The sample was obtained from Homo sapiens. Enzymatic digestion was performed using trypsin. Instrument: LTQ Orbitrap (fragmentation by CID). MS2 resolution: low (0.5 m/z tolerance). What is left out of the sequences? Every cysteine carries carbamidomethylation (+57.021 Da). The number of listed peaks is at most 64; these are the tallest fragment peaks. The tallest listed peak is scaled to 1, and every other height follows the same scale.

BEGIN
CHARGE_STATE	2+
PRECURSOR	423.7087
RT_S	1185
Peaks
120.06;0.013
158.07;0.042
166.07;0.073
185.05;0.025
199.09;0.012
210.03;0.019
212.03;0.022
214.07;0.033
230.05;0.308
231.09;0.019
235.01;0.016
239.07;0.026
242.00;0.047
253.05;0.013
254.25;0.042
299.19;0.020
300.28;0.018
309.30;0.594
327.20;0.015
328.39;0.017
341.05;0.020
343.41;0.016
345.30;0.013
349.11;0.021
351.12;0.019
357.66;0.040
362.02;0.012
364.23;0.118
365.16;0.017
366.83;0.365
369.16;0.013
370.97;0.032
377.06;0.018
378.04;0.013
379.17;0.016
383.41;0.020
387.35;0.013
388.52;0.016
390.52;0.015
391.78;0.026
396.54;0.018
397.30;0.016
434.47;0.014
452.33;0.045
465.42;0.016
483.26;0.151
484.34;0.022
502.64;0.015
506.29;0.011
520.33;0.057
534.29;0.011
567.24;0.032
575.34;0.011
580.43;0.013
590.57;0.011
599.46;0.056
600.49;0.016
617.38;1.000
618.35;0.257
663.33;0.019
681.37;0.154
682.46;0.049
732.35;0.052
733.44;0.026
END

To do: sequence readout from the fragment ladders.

Precursor neutral mass is 845.403 Da (m/z 423.7087, charge state 2+).

Start at 19.018 (water plus a proton) and follow the y series from the C-terminus:
y1 166.07: +147.05 = F
y3 364.23: +198.16 = a gap consistent with P + T, or V + V
y4 520.33: +156.10 = R
y5 617.38: +97.05 = P
y6 732.35: +114.97 = D
From the last y ion to the whole peptide (MH+): 114.06 = possibly N, or G + G

b ladder, read from the N-terminal end, beginning with a proton (1.007):
b 230.05: +229.04 = a gap consistent with D + N, or K/Q + T
b 483.26: +253.21 = a gap consistent with P + R
b 681.37: +198.11 = a gap consistent with P + T, or V + V
Step from the final b ion to the whole peptide (MH+ - H2O): 147.03 = F

Result: <114.06>DPR<198.11>F, incomplete where a mass is shown.

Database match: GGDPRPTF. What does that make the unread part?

114.06 Da is GG, whose residues add up to 114.043.
198.11 Da is PT, whose residues add up to 198.100.
The peptide's calculated mass is 845.403 Da.

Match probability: 0.99
Matched peaks: 166.07 -> y(1) +F | 364.23 -> y(3) +PT | 520.33 -> y(4) +R | 617.38 -> y(5) +P | 309.30 -> y(5)²⁺ | 732.35 -> y(6) +D | 366.83 -> y(6)²⁺ | 230.05 -> b(3) +GGD | 483.26 -> b(5) +PR | 681.37 -> b(7) +PT | 599.46 -> y(5)-H2O | 212.03 -> b(3)-H2O | 299.19 -> a(4) | 365.16 -> y(3)+i | 484.34 -> b(5)+i | 600.49 -> y(5)-H2O+i | 618.35 -> y(5)+i | 682.46 -> b(7)+i | 733.44 -> y(6)+i